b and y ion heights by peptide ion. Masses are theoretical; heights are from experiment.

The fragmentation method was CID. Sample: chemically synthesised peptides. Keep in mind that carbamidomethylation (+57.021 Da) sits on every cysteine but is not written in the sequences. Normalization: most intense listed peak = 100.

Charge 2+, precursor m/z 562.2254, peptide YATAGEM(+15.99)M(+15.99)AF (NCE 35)
166.086	24 (y1)
235.108	8 (b2)
237.123	11 (y2)
336.155	21 (b3)
384.159	13 (y3)
407.193	8 (b4)
464.214	7 (b5)
531.194	100 (y4)
593.257	42 (b6)
660.237	7 (y5)
717.258	18 (y6)
740.292	15 (b7)
788.295	32 (y7)
887.327	25 (b8)
889.343	4 (y8)
958.365	76 (b9)
960.380	3 (y9)

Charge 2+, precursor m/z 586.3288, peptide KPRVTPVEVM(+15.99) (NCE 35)
166.053	3 (y1)
226.155	3 (b2)
265.122	23 (y2)
382.256	2 (b3)
389.750	2 (b7++)
394.164	3 (y3)
454.272	24 (b8++)
481.325	5 (b4)
493.233	1 (y4)
503.806	100 (b9++)
522.281	7 (y9++)
691.333	2 (y6)
778.493	29 (b7)
907.536	48 (b8)
946.503	5 (y8)
1006.604	34 (b9)
1043.555	5 (y9)

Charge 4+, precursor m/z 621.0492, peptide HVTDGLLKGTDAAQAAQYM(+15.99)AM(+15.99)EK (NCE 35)
276.155	3 (y2)
402.667	7 (y6++)
403.547	3 (b12+++)
423.191	5 (y3)
427.226	18 (b13+++)
432.751	5 (b8++)
453.209	2 (b4)
461.261	2 (b9++)
466.696	4 (y7++)
469.912	31 (b14+++)
494.228	100 (y4)
502.215	8 (y8++)
510.231	2 (b5)
511.785	5 (b10++)
517.271	38 (b16+++)
537.733	7 (y9++)
559.957	6 (b17+++)
569.299	4 (b11++)
582.599	1 (y16+++)
601.763	8 (y10++)
604.817	35 (b12++)
614.311	21 (b18+++)
640.336	18 (b13++)
641.263	15 (y5)
657.989	2 (y18+++)
663.323	13 (b19+++)
672.800	2 (y12++)
687.002	8 (b20+++)
704.365	34 (b14++)
715.338	1 (y20+++)
730.313	3 (y13++)
736.399	13 (b7)
739.884	30 (b15++)
749.021	2 (y21+++)
775.402	14 (b16++)
779.028	9 (b22+++)
780.837	1 (y14++)
782.044	2 (y22+++)
804.327	25 (y6)
809.348	1 (y15++)
839.431	24 (b17++)
921.515	5 (b9)
932.385	27 (y7)
986.479	2 (y18++)
1003.422	9 (y8)
1029.999	2 (b20++)
1074.459	3 (y9)

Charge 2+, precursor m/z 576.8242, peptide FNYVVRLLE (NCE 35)
261.145	12 (y2)
262.119	48 (b2)
374.229	6 (y3)
390.214	3 (b6++)
425.182	38 (b3)
446.756	15 (b7++)
503.298	100 (b8++)
524.250	28 (b4)
530.330	43 (y4)
623.319	15 (b5)
629.398	71 (y5)
728.466	58 (y6)
779.420	16 (b6)
891.530	65 (y7)
892.504	51 (b7)
1005.588	48 (b8)

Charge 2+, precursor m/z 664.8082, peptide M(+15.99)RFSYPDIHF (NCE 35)
303.145	27 (y2)
304.144	3 (b2)
416.229	50 (y3)
451.212	1 (b3)
457.197	2 (b7++)
513.240	2 (y8++)
531.256	1 (y4)
538.244	2 (b4)
582.269	77 (b9++)
591.291	19 (y9++)
628.309	15 (y5)
701.308	17 (b5)
791.372	2 (y6)
878.404	1 (y7)
913.387	100 (b7)
1025.473	2 (y8)
1026.471	64 (b8)

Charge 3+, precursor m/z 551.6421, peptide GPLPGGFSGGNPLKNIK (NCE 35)
268.166	6 (b3)
514.298	1 (y10++)
616.343	1 (y12++)
644.854	2 (y13++)
693.380	100 (y14++)
749.922	4 (y15++)